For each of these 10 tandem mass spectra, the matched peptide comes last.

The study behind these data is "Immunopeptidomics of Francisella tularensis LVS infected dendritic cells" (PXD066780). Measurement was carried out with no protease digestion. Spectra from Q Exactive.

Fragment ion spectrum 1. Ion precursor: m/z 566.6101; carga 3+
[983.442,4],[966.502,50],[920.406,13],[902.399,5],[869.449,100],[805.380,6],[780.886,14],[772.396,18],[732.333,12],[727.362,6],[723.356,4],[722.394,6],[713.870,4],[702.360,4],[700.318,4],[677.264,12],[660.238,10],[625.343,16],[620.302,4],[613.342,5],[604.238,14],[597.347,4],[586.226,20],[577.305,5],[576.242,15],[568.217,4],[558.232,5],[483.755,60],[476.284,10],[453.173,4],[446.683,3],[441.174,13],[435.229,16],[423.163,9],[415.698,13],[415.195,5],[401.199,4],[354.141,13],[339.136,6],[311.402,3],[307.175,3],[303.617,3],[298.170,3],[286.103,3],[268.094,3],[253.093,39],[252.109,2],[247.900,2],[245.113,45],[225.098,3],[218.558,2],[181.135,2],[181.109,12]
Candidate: HDTSYKPPAGRTAAPE
Match confidence: probable, 90%
Assigned peaks: 225.10: a2; 245.11: y2; 253.09: b2; 354.14: b3; 415.20: b7 2+; 423.16: b4-H2O; 435.23: y9 2+; 441.17: b4; 483.76: y10 2+; 576.24: a5; 586.23: b5-H2O; 604.24: b5; 727.36: b14 2+; 732.33: b6; 772.40: y8; 780.89: y15 2+; 869.45: y9; 966.50: y10

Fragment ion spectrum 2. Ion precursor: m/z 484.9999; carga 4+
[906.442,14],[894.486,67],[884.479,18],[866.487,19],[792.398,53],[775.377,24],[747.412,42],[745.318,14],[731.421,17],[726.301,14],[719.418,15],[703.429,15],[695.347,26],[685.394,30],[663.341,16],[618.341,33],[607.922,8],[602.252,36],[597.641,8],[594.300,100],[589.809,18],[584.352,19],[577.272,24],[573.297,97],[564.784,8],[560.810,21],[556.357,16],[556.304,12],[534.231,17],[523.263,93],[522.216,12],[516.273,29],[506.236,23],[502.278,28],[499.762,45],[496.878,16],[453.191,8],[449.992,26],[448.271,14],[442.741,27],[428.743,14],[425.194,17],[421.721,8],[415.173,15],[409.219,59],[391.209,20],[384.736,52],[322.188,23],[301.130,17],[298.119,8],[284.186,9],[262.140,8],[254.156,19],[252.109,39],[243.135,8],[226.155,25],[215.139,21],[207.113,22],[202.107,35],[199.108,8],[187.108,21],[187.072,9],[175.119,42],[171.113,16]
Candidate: FSRVQIYHNPTANSFR
Match confidence: secure, 99%
Assigned peaks: 171.11: int. PT-CO; 175.12: y1; 199.11: int. PT; 207.11: a2; 252.11: int. HN; 301.13: int. YH; 322.19: y2; 391.21: b3; 409.22: y3; 415.17: int. YHN; 506.24: y4-NH3; 516.27: b8 2+; 523.26: y4; 564.78: b9-NH3 2+; 573.30: b9 2+; 577.27: y5-NH3; 594.30: y5; 618.34: b5; 663.34: b11-H2O 2+; 695.35: y6; 703.43: a6; 731.42: b6; 775.38: y7-NH3; 792.40: y7; 866.49: a7; 894.49: b7; 906.44: y8

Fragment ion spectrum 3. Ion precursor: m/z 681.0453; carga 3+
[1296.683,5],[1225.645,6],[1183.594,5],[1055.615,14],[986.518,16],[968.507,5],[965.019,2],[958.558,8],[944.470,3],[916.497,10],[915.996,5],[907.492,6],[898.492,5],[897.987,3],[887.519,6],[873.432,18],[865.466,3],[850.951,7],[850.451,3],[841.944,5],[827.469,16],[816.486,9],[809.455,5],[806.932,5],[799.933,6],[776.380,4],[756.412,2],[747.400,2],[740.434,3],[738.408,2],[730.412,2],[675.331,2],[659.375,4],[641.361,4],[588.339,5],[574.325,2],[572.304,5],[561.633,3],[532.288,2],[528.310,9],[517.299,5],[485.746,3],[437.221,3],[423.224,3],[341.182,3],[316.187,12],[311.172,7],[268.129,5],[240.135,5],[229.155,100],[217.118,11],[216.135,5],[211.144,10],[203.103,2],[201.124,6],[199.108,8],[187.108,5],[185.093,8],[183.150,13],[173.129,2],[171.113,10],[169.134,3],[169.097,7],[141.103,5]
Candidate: IPTSASKTEAPAAAKSLTSPL
Match confidence: secure, 99%
Assigned peaks: 141.10: int. AP-CO; 169.10: int. AP; 171.11: int. PT-CO; 173.13: int. SL-CO; 183.15: a2; 185.09: int. SP; 199.11: int. PT; 201.12: int. SL; 211.14: b2; 216.14: int. SK; 229.16: y2; 240.14: int. APA; 311.17: int. APAA; 316.19: y3; 528.31: y11 2+; 572.30: int. PTSASK; 747.40: b16-H2O 2+; 756.41: b16 2+; 816.49: y8; 865.47: y18 2+; 887.52: y9; 897.99: b19-H2O 2+; 898.49: b19-H2O 2+ 13C; 916.00: y19 2+; 916.50: y19 2+ 13C; 958.56: y10; 968.51: b10-H2O; 986.52: b10; 1055.62: y11; 1225.65: b13; 1296.68: b14

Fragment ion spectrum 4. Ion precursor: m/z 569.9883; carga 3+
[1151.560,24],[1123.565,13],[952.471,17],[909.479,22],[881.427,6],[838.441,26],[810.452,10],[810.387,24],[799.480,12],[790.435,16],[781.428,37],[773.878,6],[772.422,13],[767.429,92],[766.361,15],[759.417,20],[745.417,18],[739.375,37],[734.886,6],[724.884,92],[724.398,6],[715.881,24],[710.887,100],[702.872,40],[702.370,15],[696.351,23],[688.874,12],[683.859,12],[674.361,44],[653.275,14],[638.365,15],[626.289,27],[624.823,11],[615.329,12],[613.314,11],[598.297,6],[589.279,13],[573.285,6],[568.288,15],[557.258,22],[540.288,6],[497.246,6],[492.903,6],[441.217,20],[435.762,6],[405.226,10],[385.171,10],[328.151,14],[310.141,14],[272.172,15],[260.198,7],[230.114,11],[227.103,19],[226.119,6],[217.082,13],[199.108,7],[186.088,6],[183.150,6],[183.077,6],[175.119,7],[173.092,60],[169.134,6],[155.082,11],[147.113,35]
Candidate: (-17.03)-QAGTRELVAPRANTLK
Match confidence: secure, 99%
Assigned peaks: 147.11: y1; 155.08: a2; 183.08: b2; 230.11: int. AGT; 260.20: y2; 435.76: y8 2+; 497.25: b5; 540.29: int. PRANT; 598.30: a6; 626.29: b6; 674.36: b13 2+; 715.88: b14-H2O 2+; 724.88: b14 2+; 739.38: b7; 772.42: b15-H2O 2+; 781.43: b15 2+; 799.48: y7; 810.45: a8; 838.44: b8; 909.48: b9

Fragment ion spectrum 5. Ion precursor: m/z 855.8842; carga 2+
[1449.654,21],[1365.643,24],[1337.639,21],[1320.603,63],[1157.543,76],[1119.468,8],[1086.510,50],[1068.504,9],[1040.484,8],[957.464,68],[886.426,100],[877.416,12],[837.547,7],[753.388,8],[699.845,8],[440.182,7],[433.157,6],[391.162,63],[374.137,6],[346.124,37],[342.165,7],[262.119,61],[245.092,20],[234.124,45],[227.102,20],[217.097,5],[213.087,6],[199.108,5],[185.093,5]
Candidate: NFEYAEAPSRLSPDD
Match confidence: secure, 99%
Assigned peaks: 185.09: int. PS; 213.09: int. PD; 234.12: a2; 245.09: b2-NH3; 262.12: b2; 346.12: y3; 374.14: b3-NH3; 391.16: b3; 433.16: y4; 440.18: int. FEY; 886.43: y8; 957.46: y9; 1068.50: y10-H2O; 1086.51: y10; 1157.54: y11; 1320.60: y12; 1365.64: b12; 1449.65: y13

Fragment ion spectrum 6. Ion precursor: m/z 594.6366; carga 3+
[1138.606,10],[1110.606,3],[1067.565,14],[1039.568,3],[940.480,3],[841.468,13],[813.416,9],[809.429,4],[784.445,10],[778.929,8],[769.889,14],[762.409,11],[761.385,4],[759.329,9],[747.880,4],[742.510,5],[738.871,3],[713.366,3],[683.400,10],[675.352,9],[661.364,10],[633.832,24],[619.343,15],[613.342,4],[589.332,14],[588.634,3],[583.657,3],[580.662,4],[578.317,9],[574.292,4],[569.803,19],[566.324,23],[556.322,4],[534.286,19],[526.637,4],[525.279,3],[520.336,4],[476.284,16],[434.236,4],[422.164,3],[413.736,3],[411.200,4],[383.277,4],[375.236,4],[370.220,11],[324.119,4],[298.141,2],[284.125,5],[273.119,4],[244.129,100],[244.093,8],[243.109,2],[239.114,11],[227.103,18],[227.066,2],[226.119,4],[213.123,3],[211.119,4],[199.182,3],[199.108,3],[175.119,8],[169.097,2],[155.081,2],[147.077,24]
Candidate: IIRHYTGPEAQTGNPQ
Match confidence: secure, 99%
Assigned peaks: 147.08: y1; 155.08: int. GP; 199.18: a2; 226.12: y2-H2O; 227.10: y2-NH3; 244.13: y2; 273.12: int. TGN; 284.13: int. GPE; 298.14: int. PEA; 383.28: b3; 520.34: b4; 525.28: b9-H2O 2+; 534.29: b9 2+; 569.80: b10 2+; 588.63: precursor-H2O 3+; 633.83: b11 2+; 675.35: b12-H2O 2+; 683.40: b5; 769.89: b14 2+; 784.45: b6; 841.47: b7; 1039.57: a9; 1067.57: b9; 1110.61: a10; 1138.61: b10

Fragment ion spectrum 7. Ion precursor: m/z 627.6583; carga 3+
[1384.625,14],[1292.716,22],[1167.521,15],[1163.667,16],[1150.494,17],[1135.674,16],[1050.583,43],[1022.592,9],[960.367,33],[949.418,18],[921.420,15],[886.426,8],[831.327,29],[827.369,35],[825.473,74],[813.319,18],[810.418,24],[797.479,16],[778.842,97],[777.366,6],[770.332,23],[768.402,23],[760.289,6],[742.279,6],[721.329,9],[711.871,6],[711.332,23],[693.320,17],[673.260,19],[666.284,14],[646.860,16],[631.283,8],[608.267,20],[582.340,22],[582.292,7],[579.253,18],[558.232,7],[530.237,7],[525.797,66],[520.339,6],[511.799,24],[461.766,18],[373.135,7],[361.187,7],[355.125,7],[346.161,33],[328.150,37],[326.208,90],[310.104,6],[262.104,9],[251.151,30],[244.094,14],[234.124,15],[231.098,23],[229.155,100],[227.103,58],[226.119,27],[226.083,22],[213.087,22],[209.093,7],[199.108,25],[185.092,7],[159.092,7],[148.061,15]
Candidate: LHLRFSAPQIENEPET
Match confidence: secure, 99%
Assigned peaks: 231.10: y2-H2O; 251.15: b2; 328.15: y3-H2O; 346.16: y3; 355.13: int. ENE-H2O; 373.14: int. ENE; 461.77: b8 2+; 520.34: b4; 525.80: b9 2+; 582.29: int. PQIEN; 582.34: b10 2+; 646.86: b11 2+; 711.33: int. PQIENE; 768.40: b13 2+; 797.48: a7; 825.47: b7; 1022.59: a9; 1050.58: b9; 1135.67: a10; 1163.67: b10; 1292.72: b11

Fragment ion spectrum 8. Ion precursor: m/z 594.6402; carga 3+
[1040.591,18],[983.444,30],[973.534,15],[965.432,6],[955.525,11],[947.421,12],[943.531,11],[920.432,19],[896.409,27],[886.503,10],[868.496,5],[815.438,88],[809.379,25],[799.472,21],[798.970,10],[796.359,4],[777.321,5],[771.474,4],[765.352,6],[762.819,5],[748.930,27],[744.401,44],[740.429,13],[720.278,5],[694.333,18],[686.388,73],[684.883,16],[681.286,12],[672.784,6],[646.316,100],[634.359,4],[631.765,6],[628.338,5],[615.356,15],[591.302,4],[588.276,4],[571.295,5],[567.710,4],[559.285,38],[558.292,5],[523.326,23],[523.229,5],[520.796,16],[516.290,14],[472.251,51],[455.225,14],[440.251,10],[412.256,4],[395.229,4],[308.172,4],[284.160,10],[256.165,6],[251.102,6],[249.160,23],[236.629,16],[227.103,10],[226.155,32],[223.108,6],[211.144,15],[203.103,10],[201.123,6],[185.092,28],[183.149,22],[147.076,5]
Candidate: KPSPIYISSYSSPARE
Match confidence: secure, 99%
Assigned peaks: 183.15: int. PI-CO; 185.09: int. PS; 201.12: int. IS; 211.14: int. PI; 223.11: int. SY-CO; 226.16: b2; 236.63: y4 2+; 251.10: int. SY; 395.23: int. PSPI; 455.23: y4-NH3; 472.25: y4; 523.33: b5; 558.29: int. PSPIY; 559.29: y5; 646.32: y6; 686.39: b6; 771.47: a7; 799.47: b7; 809.38: y7; 868.50: b8-H2O; 886.50: b8; 896.41: y8; 955.53: b9-H2O; 965.43: y9-H2O; 973.53: b9; 983.44: y9

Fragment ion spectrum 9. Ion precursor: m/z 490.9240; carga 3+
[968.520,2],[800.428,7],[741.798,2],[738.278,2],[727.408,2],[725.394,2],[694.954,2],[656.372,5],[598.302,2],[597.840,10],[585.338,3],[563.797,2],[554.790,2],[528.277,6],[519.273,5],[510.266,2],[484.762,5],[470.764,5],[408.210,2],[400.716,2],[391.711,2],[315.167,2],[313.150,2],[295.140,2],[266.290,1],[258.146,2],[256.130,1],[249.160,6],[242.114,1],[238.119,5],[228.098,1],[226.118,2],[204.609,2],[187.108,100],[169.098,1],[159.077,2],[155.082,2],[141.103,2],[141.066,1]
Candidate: KADKAAASGPASASAPA
Match confidence: secure, 99%
Assigned peaks: 141.07: int. AS-H2O; 155.08: int. GP; 159.08: int. AS; 169.10: y2-H2O; 187.11: y2; 226.12: int. GPA; 238.12: int. PAS-H2O; 242.11: int. SGP; 256.13: int. PAS; 258.15: y3; 313.15: int. ASGP; 315.17: b3; 391.71: b9-H2O 2+; 400.72: b9 2+; 484.76: b11 2+; 519.27: b12-H2O 2+; 528.28: b12 2+; 554.79: b13-H2O 2+; 563.80: b13 2+; 585.34: b6; 598.30: b14-H2O 2+; 656.37: b7; 725.39: b8-H2O; 800.43: b9; 968.52: b11

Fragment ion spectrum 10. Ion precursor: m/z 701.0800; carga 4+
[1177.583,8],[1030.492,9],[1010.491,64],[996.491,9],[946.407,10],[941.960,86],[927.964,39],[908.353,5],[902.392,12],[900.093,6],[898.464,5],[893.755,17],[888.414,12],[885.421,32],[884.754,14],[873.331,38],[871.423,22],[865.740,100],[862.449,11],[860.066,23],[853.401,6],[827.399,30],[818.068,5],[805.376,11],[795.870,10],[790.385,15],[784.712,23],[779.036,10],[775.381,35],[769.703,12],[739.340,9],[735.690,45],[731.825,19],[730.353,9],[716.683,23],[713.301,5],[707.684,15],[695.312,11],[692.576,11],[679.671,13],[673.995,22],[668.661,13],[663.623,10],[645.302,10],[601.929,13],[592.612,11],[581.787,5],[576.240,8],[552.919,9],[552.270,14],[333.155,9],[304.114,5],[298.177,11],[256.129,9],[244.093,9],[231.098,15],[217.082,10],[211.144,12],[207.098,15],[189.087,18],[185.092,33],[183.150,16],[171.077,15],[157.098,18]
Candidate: (-17.03)-QEMEKEDRRYNPPIIHQGFQDTS
Match confidence: secure, 99%
Assigned peaks: 183.15: int. PI-CO; 189.09: y2-H2O; 207.10: y2; 211.14: int. PI; 217.08: int. DT; 244.09: int. QD; 304.11: y3-H2O; 333.16: int. QGF; 552.92: b13 3+; 674.00: b16 3+; 716.68: b17 3+; 731.83: b11 2+; 735.69: b18 3+; 784.71: b19 3+; 827.40: b20 3+; 865.74: b21 3+; 873.33: b7; 885.42: b14 2+; 941.96: b15 2+; 1010.49: b16 2+